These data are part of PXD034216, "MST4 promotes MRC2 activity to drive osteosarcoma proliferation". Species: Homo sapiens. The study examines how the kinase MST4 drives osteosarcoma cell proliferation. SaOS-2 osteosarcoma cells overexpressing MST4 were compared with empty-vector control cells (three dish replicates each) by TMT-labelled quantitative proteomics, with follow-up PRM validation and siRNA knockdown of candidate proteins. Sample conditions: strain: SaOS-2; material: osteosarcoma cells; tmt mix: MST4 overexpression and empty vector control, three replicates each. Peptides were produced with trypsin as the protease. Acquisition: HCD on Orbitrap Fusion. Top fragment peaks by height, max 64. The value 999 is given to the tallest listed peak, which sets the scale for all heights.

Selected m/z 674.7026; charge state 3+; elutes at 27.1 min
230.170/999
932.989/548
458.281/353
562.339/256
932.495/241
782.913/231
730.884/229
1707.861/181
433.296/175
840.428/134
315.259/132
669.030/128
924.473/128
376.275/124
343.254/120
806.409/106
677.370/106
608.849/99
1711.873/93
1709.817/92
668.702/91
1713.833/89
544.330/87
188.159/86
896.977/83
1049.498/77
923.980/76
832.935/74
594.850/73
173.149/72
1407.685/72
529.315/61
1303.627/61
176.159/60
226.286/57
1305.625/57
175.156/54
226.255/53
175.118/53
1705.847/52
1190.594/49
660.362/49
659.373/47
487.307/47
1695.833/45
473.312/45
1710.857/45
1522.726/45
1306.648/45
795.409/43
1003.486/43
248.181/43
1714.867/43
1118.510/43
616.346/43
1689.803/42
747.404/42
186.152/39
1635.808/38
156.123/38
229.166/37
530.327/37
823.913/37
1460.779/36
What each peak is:
376.28 y(1) +K[+229.1629]
433.30 y(2) +G
562.34 y(3) +E
677.37 y(4) +D
806.41 y(5) +E
1049.50 y(7) +NE
782.91 y(10) 2+ +ASK[+229.1629]
840.43 y(11) 2+ +D
343.25 b(1) +[+229.1629]-I
458.28 b(2) +D
529.32 b(3) +A
616.35 b(4) +S
487.31 b(5) 2+ +K[+229.1629]
544.33 b(6) 2+ +N
608.85 b(7) 2+ +E
730.88 b(9) 2+ +ED
795.41 b(10) 2+ +E
823.91 b(11) 2+ +G
315.26 a(1)
668.70 prec-H2O 3+
669.03 prec-NH3 3+
230.17 cleaved tag
Interpretation: [+229.1629]-IDASK[+229.1629]NEEDEGK[+229.1629] 99%
Modified residues: a TMT 6/10/11-plex tag on the N-terminus, a TMT 6/10/11-plex tag on K5 and a TMT 6/10/11-plex tag on K12; Mass error: -1.3 ppm; Intensity explained: 53%; Bonds covered: 11 of 11; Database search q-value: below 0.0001; Protein: Isoform 2 of Heterogeneous nuclear ribonucleoprotein D0 (HNRNPD, Q14103-2); Species: Homo sapiens; Stretches of unproven order: none